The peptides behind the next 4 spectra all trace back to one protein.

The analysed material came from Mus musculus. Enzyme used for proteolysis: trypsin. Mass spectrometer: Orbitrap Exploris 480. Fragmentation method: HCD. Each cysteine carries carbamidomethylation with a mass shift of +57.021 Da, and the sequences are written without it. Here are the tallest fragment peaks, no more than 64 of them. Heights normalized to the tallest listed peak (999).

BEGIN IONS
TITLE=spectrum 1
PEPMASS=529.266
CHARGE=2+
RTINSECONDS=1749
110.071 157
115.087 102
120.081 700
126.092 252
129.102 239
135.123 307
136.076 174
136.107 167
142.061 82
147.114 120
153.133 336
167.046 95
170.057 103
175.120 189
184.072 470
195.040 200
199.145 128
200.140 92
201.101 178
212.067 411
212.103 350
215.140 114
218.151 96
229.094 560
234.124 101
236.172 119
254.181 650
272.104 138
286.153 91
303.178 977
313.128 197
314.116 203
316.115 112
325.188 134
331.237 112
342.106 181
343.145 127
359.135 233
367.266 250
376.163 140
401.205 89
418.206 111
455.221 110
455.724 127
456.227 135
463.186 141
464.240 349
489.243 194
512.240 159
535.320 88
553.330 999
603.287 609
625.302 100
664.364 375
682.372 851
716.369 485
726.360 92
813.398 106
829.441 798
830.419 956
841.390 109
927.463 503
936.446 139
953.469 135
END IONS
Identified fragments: 120.081: imm. F; 135.123: y1-H2O; 136.107: y1-NH3; 153.133: y1; 201.101: a2; 212.067: b2-NH3; 229.094: b2; 236.172: y2-H2O; 254.181: y2; 316.115: int(EGE); 359.135: b3-NH3; 367.266: y3; 376.163: b3; 401.205: int(GEIT); 463.186: int(FEGE); 535.320: y5-H2O; 553.330: y5; 664.364: y6-H2O; 682.372: y6; 829.441: y7
Peptide: NNFEGEITK[Label:13C(6)] (99%)

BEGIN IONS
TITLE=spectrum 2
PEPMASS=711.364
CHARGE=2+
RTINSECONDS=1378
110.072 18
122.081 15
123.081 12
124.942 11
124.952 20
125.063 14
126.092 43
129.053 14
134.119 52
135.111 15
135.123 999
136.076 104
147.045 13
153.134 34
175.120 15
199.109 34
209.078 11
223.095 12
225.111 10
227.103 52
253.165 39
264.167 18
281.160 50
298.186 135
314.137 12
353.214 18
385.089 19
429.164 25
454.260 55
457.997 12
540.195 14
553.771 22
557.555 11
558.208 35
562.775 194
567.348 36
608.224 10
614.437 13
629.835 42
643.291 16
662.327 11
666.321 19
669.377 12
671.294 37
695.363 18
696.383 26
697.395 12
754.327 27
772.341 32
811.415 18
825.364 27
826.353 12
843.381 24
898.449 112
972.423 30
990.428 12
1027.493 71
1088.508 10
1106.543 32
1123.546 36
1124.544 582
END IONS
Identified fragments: 135.123: y1-H2O; 136.076: imm. Y; 153.134: y1; 199.109: int(PE-CO); 227.103: int(PE); 264.167: y2-H2O; 281.160: b2-NH3; 298.186: b2; 314.137: int(PES); 353.214: y3; 429.164: int(PESD); 454.260: y4; 553.771: y10-H2O 2+; 558.208: int(PESDE); 562.775: y10 2+; 567.348: y5; 629.835: y11 2+; 671.294: int(PESDEL); 696.383: y6; 811.415: y7; 898.449: y8; 1027.493: y9; 1106.543: y10-H2O; 1124.544: y10
Peptide: YK[Label:13C(6)]PESDELTAEK[Label:13C(6)] (99%)

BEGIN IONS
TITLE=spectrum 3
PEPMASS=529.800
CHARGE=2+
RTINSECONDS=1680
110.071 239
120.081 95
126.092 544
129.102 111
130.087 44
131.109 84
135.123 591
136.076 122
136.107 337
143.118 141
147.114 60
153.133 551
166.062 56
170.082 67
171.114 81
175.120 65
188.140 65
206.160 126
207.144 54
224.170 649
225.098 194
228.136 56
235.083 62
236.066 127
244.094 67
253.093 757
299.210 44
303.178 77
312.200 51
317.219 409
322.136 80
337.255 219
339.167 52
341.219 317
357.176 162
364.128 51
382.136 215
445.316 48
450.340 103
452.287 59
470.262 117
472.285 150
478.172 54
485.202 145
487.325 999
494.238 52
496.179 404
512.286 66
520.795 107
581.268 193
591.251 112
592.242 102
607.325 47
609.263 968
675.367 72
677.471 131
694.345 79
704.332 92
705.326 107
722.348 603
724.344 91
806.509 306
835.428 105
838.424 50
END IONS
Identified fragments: 110.071: imm. H; 135.123: y1-H2O; 136.107: y1-NH3; 153.133: y1; 206.160: y2-H2O; 207.144: y2-NH3; 224.170: y2; 225.098: a2; 228.136: int(NI); 235.083: b2-H2O; 244.094: int(EN); 253.093: b2; 337.255: y3; 339.167: int(ENI-H2O); 341.219: int(NII); 357.176: int(ENI); 364.128: b3-H2O; 382.136: b3; 450.340: y4; 470.262: int(ENII); 472.285: y8 2+; 478.172: b4-H2O; 494.238: int(HENI); 496.179: b4; 520.795: parent-H2O 2+; 581.268: a5; 591.251: b5-H2O; 592.242: b5-NH3; 609.263: b5; 677.471: y6; 704.332: b6-H2O; 705.326: b6-NH3; 722.348: b6; 806.509: y7; 835.428: b7
Peptide: DHENIIIAK[Label:13C(6)] (99%)

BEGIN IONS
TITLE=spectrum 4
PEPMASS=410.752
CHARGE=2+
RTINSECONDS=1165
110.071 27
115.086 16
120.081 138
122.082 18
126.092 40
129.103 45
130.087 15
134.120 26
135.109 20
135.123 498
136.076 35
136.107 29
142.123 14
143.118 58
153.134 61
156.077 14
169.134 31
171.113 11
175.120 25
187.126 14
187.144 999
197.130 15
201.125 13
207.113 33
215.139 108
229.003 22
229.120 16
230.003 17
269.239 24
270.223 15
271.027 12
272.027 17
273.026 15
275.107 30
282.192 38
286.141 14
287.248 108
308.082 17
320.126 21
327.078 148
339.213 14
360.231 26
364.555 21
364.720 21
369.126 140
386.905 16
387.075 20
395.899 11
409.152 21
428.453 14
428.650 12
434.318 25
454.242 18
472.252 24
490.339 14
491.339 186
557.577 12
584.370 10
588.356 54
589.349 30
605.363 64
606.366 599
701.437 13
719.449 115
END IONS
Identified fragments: 120.081: imm. F; 135.123: y1-H2O; 136.107: y1-NH3; 153.134: y1; 187.144: a2; 197.130: b2-H2O; 201.125: int(LD-CO); 215.139: b2; 229.120: int(LD); 269.239: y2-H2O; 270.223: y2-NH3; 282.192: int(FK[Label:13C(6)]); 286.141: int(LDG); 287.248: y2; 320.126: int(DGF); 339.213: int(GFK[Label:13C(6)]); 360.231: y6 2+; 434.318: y3; 454.242: int(DGFK[Label:13C(6)]); 491.339: y4; 588.356: y5-H2O; 606.366: y5; 701.437: y6-H2O; 719.449: y6
Peptide: TLDGFK[Label:13C(6)]K[Label:13C(6)] (99%)

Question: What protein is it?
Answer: Protein disulfide-isomerase (P4hb, P09103).

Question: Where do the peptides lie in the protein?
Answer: NNFEGEITK (216-224), YKPESDELTAEK (329-340), DHENIIIAK (418-426), TLDGFKK (464-470).

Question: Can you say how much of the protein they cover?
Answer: The coverage comes to 37 of 509 residues, or 7%.